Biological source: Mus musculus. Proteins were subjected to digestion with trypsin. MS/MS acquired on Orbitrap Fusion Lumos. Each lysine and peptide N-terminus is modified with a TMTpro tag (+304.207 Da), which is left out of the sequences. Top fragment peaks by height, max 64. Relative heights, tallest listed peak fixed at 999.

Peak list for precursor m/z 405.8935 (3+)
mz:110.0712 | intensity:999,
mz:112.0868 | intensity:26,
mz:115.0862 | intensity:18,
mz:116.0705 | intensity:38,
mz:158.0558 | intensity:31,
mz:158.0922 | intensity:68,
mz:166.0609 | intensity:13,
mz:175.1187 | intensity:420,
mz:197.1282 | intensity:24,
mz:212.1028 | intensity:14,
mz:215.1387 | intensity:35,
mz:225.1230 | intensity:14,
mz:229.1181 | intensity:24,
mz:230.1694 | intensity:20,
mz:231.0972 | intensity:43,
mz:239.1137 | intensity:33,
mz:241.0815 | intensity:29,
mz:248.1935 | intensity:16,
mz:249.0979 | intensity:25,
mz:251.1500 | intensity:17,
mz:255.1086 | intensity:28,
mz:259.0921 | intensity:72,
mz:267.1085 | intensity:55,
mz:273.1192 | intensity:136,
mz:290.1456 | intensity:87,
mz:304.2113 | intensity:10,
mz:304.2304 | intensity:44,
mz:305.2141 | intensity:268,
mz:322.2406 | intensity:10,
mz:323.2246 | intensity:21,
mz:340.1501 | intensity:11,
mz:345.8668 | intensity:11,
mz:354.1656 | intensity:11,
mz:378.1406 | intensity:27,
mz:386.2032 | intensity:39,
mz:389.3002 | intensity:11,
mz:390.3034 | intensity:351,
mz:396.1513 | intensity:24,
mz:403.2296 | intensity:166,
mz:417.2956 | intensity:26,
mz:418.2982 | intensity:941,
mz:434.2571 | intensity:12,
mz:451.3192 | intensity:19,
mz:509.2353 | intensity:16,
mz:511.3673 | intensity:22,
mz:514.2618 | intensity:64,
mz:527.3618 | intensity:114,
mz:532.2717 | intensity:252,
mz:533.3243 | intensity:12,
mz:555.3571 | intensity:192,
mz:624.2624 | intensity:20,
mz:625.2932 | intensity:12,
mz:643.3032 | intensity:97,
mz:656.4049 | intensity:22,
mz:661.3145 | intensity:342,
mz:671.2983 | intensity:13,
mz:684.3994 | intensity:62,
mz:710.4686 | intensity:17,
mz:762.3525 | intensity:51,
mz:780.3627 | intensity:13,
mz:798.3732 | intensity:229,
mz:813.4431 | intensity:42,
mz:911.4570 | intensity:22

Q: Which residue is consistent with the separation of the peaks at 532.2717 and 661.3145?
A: Here the gap is 129.0428, a match for glutamate (E) with its residue mass of 129.0426.

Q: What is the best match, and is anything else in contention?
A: LHEEIDR [high]

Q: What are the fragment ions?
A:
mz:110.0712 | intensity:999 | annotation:imm. H,
mz:112.0868 | intensity:26 | annotation:imm. R-NH3,
mz:115.0862 | intensity:18 | annotation:?,
mz:116.0705 | intensity:38 | annotation:?,
mz:158.0558 | intensity:31 | annotation:?,
mz:158.0922 | intensity:68 | annotation:y1-NH3,
mz:166.0609 | intensity:13 | annotation:?,
mz:175.1187 | intensity:420 | annotation:y1,
mz:197.1282 | intensity:24 | annotation:?,
mz:212.1028 | intensity:14 | annotation:?,
mz:215.1387 | intensity:35 | annotation:?,
mz:225.1230 | intensity:14 | annotation:?,
mz:229.1181 | intensity:24 | annotation:internal ID,
mz:230.1694 | intensity:20 | annotation:?,
mz:231.0972 | intensity:43 | annotation:internal EE-CO,
mz:239.1137 | intensity:33 | annotation:internal HE-CO,
mz:241.0815 | intensity:29 | annotation:internal EE-H2O,
mz:248.1935 | intensity:16 | annotation:?,
mz:249.0979 | intensity:25 | annotation:internal HE-H2O,
mz:251.1500 | intensity:17 | annotation:?,
mz:255.1086 | intensity:28 | annotation:?,
mz:259.0921 | intensity:72 | annotation:internal EE,
mz:267.1085 | intensity:55 | annotation:internal HE,
mz:273.1192 | intensity:136 | annotation:y2-NH3,
mz:290.1456 | intensity:87 | annotation:y2,
mz:304.2113 | intensity:10 | annotation:?,
mz:304.2304 | intensity:44 | annotation:?,
mz:305.2141 | intensity:268 | annotation:cleaved tag,
mz:322.2406 | intensity:10 | annotation:?,
mz:323.2246 | intensity:21 | annotation:?,
mz:340.1501 | intensity:11 | annotation:?,
mz:345.8668 | intensity:11 | annotation:?,
mz:354.1656 | intensity:11 | annotation:?,
mz:378.1406 | intensity:27 | annotation:internal HEE-H2O,
mz:386.2032 | intensity:39 | annotation:y3-NH3,
mz:389.3002 | intensity:11 | annotation:?,
mz:390.3034 | intensity:351 | annotation:a1,
mz:396.1513 | intensity:24 | annotation:internal HEE,
mz:403.2296 | intensity:166 | annotation:y3,
mz:417.2956 | intensity:26 | annotation:?,
mz:418.2982 | intensity:941 | annotation:b1,
mz:434.2571 | intensity:12 | annotation:?,
mz:451.3192 | intensity:19 | annotation:?,
mz:509.2353 | intensity:16 | annotation:internal HEEI,
mz:511.3673 | intensity:22 | annotation:?,
mz:514.2618 | intensity:64 | annotation:y4-H2O,
mz:527.3618 | intensity:114 | annotation:a2,
mz:532.2717 | intensity:252 | annotation:y4,
mz:533.3243 | intensity:12 | annotation:?,
mz:555.3571 | intensity:192 | annotation:b2,
mz:624.2624 | intensity:20 | annotation:?,
mz:625.2932 | intensity:12 | annotation:?,
mz:643.3032 | intensity:97 | annotation:y5-H2O,
mz:656.4049 | intensity:22 | annotation:a3,
mz:661.3145 | intensity:342 | annotation:y5,
mz:671.2983 | intensity:13 | annotation:?,
mz:684.3994 | intensity:62 | annotation:b3,
mz:710.4686 | intensity:17 | annotation:?,
mz:762.3525 | intensity:51 | annotation:?,
mz:780.3627 | intensity:13 | annotation:y6-H2O,
mz:798.3732 | intensity:229 | annotation:y6,
mz:813.4431 | intensity:42 | annotation:b4,
mz:911.4570 | intensity:22 | annotation:?

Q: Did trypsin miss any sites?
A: The peptide contains none.

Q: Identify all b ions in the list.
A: b1, b2, b3 and b4.

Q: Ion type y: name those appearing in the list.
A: y1, y2, y3, y4, y5 and y6.

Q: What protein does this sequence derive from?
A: Cytochrome P450 2E1 (Cyp2e1, Q05421), residues 325 to 331.